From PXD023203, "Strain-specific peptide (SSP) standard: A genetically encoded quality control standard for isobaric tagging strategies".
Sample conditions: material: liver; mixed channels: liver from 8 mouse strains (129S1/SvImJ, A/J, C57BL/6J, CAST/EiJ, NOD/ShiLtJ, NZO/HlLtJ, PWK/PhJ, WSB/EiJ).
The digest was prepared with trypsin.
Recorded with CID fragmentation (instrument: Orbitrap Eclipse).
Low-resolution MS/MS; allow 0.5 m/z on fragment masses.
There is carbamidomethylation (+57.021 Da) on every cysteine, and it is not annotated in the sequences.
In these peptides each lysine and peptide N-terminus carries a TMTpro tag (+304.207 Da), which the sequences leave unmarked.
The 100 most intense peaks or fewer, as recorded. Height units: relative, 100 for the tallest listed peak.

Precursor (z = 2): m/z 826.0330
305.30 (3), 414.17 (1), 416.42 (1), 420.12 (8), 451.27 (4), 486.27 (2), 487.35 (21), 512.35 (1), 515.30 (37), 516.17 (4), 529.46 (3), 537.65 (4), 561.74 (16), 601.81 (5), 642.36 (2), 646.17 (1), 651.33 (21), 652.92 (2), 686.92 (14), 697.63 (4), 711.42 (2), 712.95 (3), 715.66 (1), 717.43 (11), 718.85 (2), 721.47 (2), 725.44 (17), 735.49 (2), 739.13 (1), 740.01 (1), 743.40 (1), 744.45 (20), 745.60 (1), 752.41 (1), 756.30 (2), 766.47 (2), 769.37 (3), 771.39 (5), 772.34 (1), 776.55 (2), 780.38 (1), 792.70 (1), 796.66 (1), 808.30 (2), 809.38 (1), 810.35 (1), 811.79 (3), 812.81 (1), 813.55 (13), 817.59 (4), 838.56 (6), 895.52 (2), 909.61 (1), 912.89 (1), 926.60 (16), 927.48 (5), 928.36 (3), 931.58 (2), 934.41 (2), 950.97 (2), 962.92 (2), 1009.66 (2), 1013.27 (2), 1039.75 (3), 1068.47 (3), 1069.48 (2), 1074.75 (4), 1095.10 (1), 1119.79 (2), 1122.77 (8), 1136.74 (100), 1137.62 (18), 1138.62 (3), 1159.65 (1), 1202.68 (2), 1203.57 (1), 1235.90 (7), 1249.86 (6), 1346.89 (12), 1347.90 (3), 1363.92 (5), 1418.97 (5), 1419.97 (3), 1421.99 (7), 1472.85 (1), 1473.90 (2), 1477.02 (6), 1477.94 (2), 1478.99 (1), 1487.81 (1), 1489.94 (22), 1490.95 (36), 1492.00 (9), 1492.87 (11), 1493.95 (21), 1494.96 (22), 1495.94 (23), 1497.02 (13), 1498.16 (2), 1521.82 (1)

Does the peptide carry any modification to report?
No, nothing to report.

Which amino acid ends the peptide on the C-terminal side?
Arginine (R)

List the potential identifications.
PLPILGNLLQLR
Confidence: 98%

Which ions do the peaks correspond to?
1136.74 is y10; 515.30 is b2; 487.35 is a2; 1137.62 is y10 13C; 725.44 is b4; 926.60 is y8; 813.55 is y7; 1346.89 is b10-NH3; 1122.77 is b8; 1235.90 is b9; 1477.02 is b11; 1249.86 is y11; 838.56 is b5; 927.48 is y8 13C; 1363.92 is b10; 697.63 is a4; 516.17 is b2 13C; 1347.90 is b10-NH3 13C; 1039.75 is y9; 529.46 is y4; 1009.66 is b7; 1477.94 is b11 13C

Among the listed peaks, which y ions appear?
y4, y7, y8, y9, y10 and y11.

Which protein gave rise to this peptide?
Cytochrome P450 2F2 (Cyp2f2, P33267), residues 36 to 47 (other genes whose proteins hold it: 1).

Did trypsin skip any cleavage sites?
No, none.